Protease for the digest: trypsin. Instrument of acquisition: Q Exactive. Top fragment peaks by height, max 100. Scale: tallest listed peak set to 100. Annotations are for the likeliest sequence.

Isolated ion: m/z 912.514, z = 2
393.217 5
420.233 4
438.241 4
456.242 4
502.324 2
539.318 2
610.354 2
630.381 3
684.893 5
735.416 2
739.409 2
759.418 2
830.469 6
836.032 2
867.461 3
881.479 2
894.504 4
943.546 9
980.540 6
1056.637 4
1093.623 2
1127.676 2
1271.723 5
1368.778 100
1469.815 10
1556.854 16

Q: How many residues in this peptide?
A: Residues: 18.

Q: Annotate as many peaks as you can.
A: y4 (502.32) | y5 +Q (630.38) | y6 +E (759.42) | y7 +A (830.47) | y8 +I (943.55) | y9 +I (1056.64) | y10 +A (1127.68) | y12 +GS (1271.72) | y13 +P (1368.78) | y13++ (684.89) | y14 +T (1469.82) | y14++ (735.42) | y15 +S (1556.85) | b5 (456.24) | b10 (881.48) | b5-H2O (438.24) | int. PGSAII (539.32)

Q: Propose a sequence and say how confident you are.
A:
1. GPLSTPGSAIIAEQLIEK: 99%

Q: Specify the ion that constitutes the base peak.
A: Ion y13 is the peak at m/z 1368.778: the last 13 residues (PGSAIIAEQLIEK), charge 1+.

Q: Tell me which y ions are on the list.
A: y4, y5, y6, y7, y8, y9, y10, y12, y13, y14 and y15.

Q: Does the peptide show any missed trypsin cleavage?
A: None present.